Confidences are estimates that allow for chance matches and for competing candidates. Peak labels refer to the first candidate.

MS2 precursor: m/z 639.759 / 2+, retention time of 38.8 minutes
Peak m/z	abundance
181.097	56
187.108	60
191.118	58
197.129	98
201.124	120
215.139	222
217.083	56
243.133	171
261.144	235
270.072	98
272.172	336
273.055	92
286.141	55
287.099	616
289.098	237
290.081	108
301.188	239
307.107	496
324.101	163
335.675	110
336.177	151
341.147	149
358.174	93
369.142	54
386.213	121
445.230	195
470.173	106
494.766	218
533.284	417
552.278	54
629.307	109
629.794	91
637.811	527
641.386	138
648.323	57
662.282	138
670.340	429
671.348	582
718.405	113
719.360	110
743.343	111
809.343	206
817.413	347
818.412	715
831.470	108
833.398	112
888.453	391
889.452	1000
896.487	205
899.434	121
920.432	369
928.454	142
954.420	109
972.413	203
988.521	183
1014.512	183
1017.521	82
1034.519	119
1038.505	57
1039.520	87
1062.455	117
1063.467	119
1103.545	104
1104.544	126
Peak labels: y2 +C[Carbamidomethyl]Q = 307.107; y3 +Y = 470.173; b2 +TD = 217.083; b5 +KW[Oxidation]D = 662.282; b6 +F = 809.343; b7 +Y = 972.413; y2-H2O = 289.098; y2-NH3 = 290.081
Leading candidate: TDKW[Oxidation]DFYC[Carbamidomethyl]Q, low

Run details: The sample was taken from Homo sapiens. The sample: health: colorectal cancer. Proteins were subjected to digestion with trypsin. These are HCD spectra acquired on Q Exactive.